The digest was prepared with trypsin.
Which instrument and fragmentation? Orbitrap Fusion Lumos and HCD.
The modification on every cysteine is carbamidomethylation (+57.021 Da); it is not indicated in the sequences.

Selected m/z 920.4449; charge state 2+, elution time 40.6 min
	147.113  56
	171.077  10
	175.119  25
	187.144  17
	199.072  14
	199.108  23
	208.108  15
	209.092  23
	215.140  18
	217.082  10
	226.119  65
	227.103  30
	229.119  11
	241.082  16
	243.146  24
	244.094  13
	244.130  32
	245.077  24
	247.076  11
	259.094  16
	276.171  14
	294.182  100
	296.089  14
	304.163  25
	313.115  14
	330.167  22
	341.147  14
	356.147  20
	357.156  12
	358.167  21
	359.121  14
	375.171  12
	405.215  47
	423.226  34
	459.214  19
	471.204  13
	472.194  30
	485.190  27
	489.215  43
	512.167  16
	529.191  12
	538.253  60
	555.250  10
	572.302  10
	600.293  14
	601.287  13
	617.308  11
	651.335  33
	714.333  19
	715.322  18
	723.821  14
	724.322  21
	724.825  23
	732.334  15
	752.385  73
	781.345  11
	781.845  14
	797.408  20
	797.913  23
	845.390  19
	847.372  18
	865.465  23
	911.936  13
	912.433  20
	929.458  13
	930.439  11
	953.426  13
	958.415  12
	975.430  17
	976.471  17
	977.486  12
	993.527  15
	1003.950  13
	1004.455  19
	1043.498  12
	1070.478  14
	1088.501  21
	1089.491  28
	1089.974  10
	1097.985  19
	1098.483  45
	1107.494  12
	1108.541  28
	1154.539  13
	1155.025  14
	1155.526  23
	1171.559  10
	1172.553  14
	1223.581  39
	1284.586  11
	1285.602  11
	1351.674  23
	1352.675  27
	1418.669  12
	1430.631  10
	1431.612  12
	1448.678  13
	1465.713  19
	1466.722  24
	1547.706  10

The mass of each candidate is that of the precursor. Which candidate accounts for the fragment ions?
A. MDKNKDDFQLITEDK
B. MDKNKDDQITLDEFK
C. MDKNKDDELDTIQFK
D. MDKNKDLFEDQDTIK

Option B, MDKNKDDQITLDEFK. The b and y ion matches total 13 for A, 21 for B, 16 for C and 11 for D.

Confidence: high
Fragment annotation: 147.113 is y1, 187.144 is internal IT-CO, 215.140 is internal IT, 217.082 is internal DE-CO, 229.119 is internal LD, 243.146 is internal KN, 244.094 is internal DQ, 244.130 is internal DK, 245.077 is internal DE, 247.076 is b2, 276.171 is y2-H2O, 294.182 is y2, 330.167 is internal TLD, 357.156 is b3-H2O, 359.121 is internal DDQ, 375.171 is b3, 405.215 is y3-H2O, 423.226 is y3, 471.204 is b4-H2O, 472.194 is b4-NH3, 489.215 is b4, 538.253 is y4, 600.293 is b5-NH3, 617.308 is b5, 651.335 is y5, 714.333 is b6-H2O, 732.334 is b6, 752.385 is y6, 797.408 is y13++, 797.913 is y13++ 13C, 847.372 is b7, 865.465 is y7, 911.936 is p-NH3++, 912.433 is p-NH3++ 13C, 975.430 is b8, 993.527 is y8, 1070.478 is b9-H2O, 1088.501 is b9, 1108.541 is y9, 1171.559 is b10-H2O, 1172.553 is b10-H2O 13C, 1223.581 is y10, 1285.602 is b11-NH3, 1351.674 is y11, 1352.675 is y11 13C, 1448.678 is y12-NH3, 1465.713 is y12, 1466.722 is y12 13C